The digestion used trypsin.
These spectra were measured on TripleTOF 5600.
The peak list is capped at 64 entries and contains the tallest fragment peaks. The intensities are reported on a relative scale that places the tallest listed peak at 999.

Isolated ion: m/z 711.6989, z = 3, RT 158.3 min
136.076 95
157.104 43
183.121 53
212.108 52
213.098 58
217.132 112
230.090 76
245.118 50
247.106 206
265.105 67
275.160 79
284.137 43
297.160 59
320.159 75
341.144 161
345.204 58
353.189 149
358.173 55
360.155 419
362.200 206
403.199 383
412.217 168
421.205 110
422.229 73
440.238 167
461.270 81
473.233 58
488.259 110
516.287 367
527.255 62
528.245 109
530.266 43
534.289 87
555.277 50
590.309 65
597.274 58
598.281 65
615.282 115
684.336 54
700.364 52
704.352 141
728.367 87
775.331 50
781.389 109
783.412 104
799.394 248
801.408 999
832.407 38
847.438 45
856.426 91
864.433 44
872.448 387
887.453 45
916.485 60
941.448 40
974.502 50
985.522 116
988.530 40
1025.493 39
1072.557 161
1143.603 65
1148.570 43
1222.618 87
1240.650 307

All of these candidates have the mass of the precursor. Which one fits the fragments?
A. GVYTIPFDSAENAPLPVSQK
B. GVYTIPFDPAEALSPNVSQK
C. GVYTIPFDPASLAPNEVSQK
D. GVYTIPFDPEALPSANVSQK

C - GVYTIPFDPASLAPNEVSQK. Looking at matched b and y ions, we get 6 for A, 8 for B, 14 for C and 7 for D.

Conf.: very strong, 99%
Ions assigned:
ion	m/z
y3+ +SQK	362.200
y4+ +V	461.270
y5+ +E	590.309
y6+ +N	704.352
y7+ +P	801.408
y8+ +A	872.448
y9+ +L	985.522
y10+ +S	1072.557
y11+ +A	1143.603
y12+ +P	1240.650
b3+ +GVY	320.159
b4+ +T	421.205
b5+ +I	534.289
b11+	1148.570
b4-H2O+	403.199
b5-H2O+	516.287
internal PNE	341.144
internal PFD	360.155
internal PFDPA	528.245
immonium Y	136.076